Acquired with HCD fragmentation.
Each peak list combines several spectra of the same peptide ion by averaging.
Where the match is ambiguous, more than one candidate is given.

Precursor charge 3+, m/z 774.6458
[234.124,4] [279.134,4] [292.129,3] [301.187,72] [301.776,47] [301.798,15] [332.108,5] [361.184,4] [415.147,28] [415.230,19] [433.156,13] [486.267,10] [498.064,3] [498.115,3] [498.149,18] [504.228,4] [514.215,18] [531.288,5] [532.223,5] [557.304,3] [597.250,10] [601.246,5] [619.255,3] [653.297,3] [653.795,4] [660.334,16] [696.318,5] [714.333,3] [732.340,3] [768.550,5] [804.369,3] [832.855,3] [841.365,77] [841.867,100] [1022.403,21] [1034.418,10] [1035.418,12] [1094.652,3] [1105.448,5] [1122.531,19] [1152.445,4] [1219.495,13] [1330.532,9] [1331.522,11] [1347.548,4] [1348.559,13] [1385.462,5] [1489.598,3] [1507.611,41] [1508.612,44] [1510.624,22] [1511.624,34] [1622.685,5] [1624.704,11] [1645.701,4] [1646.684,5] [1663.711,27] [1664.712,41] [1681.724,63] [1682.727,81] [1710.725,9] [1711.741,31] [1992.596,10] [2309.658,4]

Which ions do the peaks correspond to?
301.187 (y3 +PGK); 415.230 (y4 +N); 486.267 (y5 +A); 557.304 (y6 +A); 804.369 (y8 +C(+57.02)S); 1034.418 (y10 +DD); 1105.448 (y11 +A); 1219.495 (y12 +N); 1347.548 (y13 +Q); 332.108 (b3 +SDE); 433.156 (b4 +T); 532.223 (b5 +V); 619.255 (b6 +S); 732.340 (b7 +L); 1330.532 (y13-NH3); 415.147 (b4-H2O); 514.215 (b5-H2O); 601.246 (b6-H2O); 714.333 (b7-H2O); 504.228 (a5); 1035.418 (y10 iso1); 1331.522 (y13-NH3 iso1)

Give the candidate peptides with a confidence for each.
SDETVSLY(+79.97)QNADDC(+57.02)SAANPGK
How sure: very high

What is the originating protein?
UPF0441 protein YgiB (ygiB, P0ADT2), residues 40 to 60.

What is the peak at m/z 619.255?
The identity of the m/z 619.255 peak is b6: the first 6 residues (SDETVS), charge 1+.

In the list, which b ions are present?
b3, b4, b5, b6 and b7.

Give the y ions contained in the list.
y3, y4, y5, y6, y8, y10, y11, y12 and y13.